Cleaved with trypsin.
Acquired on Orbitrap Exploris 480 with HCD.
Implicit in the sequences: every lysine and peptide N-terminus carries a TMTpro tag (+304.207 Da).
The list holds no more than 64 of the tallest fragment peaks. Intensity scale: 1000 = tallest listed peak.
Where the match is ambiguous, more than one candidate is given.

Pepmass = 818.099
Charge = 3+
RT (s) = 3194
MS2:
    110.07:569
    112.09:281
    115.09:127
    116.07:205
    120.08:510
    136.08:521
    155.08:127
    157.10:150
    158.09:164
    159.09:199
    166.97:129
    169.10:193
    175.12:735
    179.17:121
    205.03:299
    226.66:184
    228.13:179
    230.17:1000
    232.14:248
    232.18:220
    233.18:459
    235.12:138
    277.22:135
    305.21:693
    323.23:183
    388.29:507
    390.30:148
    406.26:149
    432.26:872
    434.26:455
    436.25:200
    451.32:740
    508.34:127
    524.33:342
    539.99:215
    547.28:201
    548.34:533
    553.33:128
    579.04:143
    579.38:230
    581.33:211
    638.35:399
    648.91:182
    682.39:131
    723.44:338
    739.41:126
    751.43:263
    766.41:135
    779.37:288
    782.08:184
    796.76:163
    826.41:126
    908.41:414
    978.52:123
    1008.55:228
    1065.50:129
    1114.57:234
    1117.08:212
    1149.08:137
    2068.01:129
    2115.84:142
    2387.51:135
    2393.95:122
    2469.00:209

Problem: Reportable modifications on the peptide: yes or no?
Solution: Yes (oxidation on M5).

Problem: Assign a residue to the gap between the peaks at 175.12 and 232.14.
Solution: Here the gap is 57.02, a match for glycine (G) with its residue mass of 57.02.

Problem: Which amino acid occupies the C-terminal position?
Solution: Arginine (R).

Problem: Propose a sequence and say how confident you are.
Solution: EFGIM(ox)VKDEMTDVTGR (high)

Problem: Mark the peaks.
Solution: y4 (432.26), y1 (175.12), tag ion (305.21), imm(F) (120.08), b1 (434.26), y8 (908.41), b3 (638.35), a4 (723.44), y7 (779.37), imm(R-NH3) (112.09), b4 (751.43), y2 (232.14), b2 (581.33), y5 (547.28), y1-NH3 (158.09), precursor-CH4SO+++ (796.76), a1 (406.26), a2 (553.33)

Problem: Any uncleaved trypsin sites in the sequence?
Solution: 1, on the C-terminal side of K7.

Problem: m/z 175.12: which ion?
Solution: The ion at m/z 175.12 is y1, corresponding to the last residue (R), charge 1+.